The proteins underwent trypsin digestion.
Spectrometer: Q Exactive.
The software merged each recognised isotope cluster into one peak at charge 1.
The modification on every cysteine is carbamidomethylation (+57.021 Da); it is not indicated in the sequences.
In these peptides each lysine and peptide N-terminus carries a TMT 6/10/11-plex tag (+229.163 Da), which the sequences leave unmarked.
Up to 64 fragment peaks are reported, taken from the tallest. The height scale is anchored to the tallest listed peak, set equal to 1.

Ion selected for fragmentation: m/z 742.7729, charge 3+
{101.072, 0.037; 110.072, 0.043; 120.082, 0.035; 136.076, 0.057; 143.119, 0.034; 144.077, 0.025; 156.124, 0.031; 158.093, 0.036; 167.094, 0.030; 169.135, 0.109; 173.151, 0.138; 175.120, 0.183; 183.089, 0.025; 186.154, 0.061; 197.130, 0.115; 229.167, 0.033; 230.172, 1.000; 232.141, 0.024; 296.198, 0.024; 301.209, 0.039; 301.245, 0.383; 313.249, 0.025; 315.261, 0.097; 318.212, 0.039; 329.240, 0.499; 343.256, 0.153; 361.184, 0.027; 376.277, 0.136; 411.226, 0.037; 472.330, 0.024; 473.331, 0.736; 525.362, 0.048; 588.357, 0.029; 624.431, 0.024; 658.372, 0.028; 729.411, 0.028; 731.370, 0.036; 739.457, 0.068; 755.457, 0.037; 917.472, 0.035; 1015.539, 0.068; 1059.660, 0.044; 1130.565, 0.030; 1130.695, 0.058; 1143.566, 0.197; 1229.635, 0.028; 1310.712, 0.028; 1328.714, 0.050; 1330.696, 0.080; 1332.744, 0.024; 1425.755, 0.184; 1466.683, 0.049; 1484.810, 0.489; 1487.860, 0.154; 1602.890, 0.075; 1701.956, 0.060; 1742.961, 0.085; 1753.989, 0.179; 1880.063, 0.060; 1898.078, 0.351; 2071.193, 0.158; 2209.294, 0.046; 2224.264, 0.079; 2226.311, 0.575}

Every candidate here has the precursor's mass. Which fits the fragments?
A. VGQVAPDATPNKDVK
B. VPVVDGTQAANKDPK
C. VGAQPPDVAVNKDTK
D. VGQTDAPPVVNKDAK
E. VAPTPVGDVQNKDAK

B, VPVVDGTQAANKDPK.

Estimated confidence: 99%
Peak annotations: 101.072 is Q immonium, 230.172 is cleaved tag, 296.198 is int. PVV, 301.245 is a1, 329.240 is b1, 376.277 is y1, 411.226 is int. PVVD, 473.331 is y2, 525.362 is b3, 588.357 is y3, 624.431 is b4, 658.372 is int. ANKD, 739.457 is b5, 1059.660 is y5, 1130.695 is y6, 1487.860 is y10, 1602.890 is y11, 1701.956 is y12, 1753.989 is b13, 1880.063 is y14-18, 1898.078 is y14, 2226.311 is prec